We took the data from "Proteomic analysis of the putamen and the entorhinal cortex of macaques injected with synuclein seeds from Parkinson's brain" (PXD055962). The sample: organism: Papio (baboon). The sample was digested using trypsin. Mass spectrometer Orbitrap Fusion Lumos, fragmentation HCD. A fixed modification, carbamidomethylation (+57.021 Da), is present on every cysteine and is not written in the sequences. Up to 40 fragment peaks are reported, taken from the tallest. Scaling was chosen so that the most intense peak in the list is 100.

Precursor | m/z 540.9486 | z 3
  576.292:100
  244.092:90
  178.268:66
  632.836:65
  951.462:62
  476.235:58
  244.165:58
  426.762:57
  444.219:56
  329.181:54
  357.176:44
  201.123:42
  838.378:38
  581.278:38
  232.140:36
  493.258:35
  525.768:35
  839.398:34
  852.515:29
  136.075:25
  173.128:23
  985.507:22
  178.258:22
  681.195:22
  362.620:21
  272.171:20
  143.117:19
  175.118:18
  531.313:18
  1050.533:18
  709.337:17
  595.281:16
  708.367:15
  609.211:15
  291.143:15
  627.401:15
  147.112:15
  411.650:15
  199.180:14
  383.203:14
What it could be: no confident match
Precursor neutral mass: 1619.824 Da